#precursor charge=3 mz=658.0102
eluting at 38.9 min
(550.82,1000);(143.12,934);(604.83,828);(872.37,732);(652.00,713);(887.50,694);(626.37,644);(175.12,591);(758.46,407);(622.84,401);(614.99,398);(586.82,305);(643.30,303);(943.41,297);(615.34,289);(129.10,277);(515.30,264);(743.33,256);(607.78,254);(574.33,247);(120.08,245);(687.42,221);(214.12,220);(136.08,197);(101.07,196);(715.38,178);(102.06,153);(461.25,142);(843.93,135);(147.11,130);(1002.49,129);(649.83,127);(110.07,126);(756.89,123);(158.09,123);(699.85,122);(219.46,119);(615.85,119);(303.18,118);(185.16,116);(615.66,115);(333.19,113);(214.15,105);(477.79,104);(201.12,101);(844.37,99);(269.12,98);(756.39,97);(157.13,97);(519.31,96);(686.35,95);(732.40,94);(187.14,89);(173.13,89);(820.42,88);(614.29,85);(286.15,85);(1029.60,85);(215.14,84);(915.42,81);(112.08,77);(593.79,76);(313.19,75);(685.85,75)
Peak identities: 550.82 y10++, 872.37 b7, 652.00 p-H2O+++, 887.50 y8, 175.12 y1, 758.46 y7, 614.99 y16+++, 643.30 b11++, 943.41 b8, 515.30 y9++, 743.33 b6, 607.78 b10++, 574.33 y5, 687.42 y6, 101.07 immonium Q, 715.38 y13++, 102.06 a1, 461.25 y4, 843.93 y15++, 756.89 b13++ isotope, 158.09 y1-NH3, 699.85 b12++, 333.19 y3, 214.15 int. AK[Methyl], 269.12 b2-NH3, 756.39 b13++, 820.42 b14++, 614.29 b5, 286.15 b2, 1029.60 y9, 915.42 a8, 313.19 int. LQA
Top candidate: ERQEAEEAK[Methyl]EALLQASR
Certainty: probable
Other contenders: -
PTMs: methylation on K9 | Calculated mass: 1971.0021 Da | Precursor mass error: +3.4 ppm | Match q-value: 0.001 | Protein: Moesin (MSN, P26038) | Protein positions: 392-408 | Taxon: Homo sapiens | Stretches of unproven order: Q3-E4, A15-S16

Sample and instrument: Taxon: Homo sapiens. Sample details: material: lung tissue, laser capture microdissected; clinical group: non-fibrotic control. The protease here was trypsin. MS2 spectra: HCD, acquired on Q Exactive HF.